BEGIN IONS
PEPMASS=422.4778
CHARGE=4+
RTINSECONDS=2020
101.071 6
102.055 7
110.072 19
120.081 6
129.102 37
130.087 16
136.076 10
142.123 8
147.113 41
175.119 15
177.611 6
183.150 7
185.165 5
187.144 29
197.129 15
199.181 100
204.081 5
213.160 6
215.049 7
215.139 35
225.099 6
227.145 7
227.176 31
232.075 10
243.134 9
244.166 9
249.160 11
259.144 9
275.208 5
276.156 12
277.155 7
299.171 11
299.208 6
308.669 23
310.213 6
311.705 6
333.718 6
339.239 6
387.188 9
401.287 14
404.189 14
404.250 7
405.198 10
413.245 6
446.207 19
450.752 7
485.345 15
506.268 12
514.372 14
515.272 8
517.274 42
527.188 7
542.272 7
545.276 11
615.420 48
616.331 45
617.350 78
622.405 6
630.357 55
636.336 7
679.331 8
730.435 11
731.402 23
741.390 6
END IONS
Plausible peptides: {"LGQM(ox)VLEYDHPLKK": 0.99}
Error: +0.6 ppm
Intensity explained: 22%
Bond coverage: 10 of 13
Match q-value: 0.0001
From protein: Nck-associated protein 1-like (Nckap1l, Q8K1X4)
Taxon: Mus musculus
Observed mass: 1685.882 Da
Order not shown by the fragments: L1-G2, Y8-D9, P11-L12
Peak assignments:
147.113: y1
129.102: y1-18
446.207: b4
110.072: imm H
130.087: y1-17
485.345: y4
506.268: y12^3+
545.276: b5
299.171: b3
136.076: imm Y
515.272: y8^2+
102.055: imm E
450.752: y7^2+
622.405: y5
311.705: y5^2+
101.071: imm Q
275.208: y2
Probably mixed in: LTILNDR, charge 2, m/z 422.75; its peaks: y1 175.119, b2 215.139, y3 404.189, y4 517.274, y5 630.357, y6 731.402

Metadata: Sample: Mus musculus. Experimental condition: strain: T. gondii ME49 expressing GFP and luciferase; material: bone marrow-derived dendritic cells; treatment: Toxoplasma gondii infection; time: 2 h post-infection. For digestion, trypsin was used. For these measurements the instrument was Q Exactive HF and fragmentation was done by HCD.